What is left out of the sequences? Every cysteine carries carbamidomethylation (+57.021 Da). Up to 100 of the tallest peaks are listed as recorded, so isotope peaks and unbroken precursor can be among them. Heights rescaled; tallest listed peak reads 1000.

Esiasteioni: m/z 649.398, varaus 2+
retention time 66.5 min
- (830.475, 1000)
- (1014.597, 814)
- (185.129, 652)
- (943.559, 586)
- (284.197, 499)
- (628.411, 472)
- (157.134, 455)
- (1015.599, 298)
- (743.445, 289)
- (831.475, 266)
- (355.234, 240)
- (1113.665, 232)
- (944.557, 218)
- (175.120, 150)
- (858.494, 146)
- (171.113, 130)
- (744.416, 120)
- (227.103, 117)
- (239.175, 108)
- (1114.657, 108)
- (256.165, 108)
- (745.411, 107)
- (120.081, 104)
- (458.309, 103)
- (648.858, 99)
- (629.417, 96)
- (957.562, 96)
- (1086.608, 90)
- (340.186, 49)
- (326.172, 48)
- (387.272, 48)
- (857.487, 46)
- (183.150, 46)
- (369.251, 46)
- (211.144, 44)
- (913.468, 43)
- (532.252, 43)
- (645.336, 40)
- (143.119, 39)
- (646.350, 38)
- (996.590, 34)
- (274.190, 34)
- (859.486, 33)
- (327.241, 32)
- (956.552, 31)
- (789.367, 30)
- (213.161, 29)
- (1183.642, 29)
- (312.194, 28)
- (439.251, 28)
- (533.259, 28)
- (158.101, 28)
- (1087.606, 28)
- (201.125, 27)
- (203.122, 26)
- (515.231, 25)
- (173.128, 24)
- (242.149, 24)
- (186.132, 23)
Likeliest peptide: ALVALSDGLALVR (0.99)
Chemical formula: C58H104N16O17; Calculated monoisotopic mass: 1296.7765 Da; Taxon: Brucella abortus; Precursor neutral mass: 1296.781 Da
Fragment annotation:
143.119  VA-CO internal
157.134  a2
171.113  VA internal
173.128  LS-CO internal
175.120  y1
185.129  b2
186.132  b2 13C
201.125  LS internal
213.161  LV internal
242.149  GLA internal
274.190  y2
284.197  b3
327.241  a4
355.234  b4
387.272  y3
458.309  y4
628.411  y6
629.417  y6 13C
743.445  y7
830.475  y8
831.475  y8 13C
943.559  y9
944.557  y9 13C
996.590  y10-H2O
1014.597  y10
1015.599  y10 13C
1113.665  y11

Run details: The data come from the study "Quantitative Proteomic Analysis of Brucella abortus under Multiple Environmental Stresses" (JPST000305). organism=Brucella abortus. Experimental condition: strain: 104-M; material: cells. Proteins were proteolysed with trypsin. Spectrometer: Q Exactive.